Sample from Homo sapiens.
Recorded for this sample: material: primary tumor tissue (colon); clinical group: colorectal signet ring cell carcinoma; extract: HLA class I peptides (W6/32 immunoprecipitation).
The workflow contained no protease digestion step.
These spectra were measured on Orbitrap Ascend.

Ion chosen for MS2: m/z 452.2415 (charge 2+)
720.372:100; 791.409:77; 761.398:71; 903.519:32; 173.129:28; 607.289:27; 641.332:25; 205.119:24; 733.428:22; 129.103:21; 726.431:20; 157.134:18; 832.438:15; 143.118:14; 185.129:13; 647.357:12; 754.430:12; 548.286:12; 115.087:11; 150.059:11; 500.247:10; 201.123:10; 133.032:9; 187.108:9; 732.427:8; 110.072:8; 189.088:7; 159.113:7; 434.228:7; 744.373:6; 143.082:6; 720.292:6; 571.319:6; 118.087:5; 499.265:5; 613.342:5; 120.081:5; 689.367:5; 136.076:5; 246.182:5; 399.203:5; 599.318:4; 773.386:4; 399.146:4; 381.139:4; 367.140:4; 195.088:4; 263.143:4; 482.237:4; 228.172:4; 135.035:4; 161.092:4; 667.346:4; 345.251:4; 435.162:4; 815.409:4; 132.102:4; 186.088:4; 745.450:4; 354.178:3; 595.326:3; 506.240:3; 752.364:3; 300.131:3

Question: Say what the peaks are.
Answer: 761.398 [y6]; 641.332 [b6]; 726.431 [a7]; 832.438 [y7]; 647.357 [y5]; 754.430 [b7]; 548.286 [y4]; 115.087 [a2]; 150.059 [y1]; 744.373 [y6-NH3]; 143.082 [b2]; 499.265 [internal NVRE]; 613.342 [a6]; 263.143 [y2]; 815.409 [y7-NH3]

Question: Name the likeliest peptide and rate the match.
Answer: AANVRELM
Match probability: 99%
Competing matches: nothing close

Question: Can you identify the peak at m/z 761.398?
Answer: The identity of the m/z 761.398 peak is y6: the last 6 residues (NVRELM), charge 1+.

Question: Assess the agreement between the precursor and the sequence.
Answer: The theoretical value, m/z 452.2395, yields a relative error of +4.5 ppm.

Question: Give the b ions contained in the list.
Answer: b2, b6 and b7.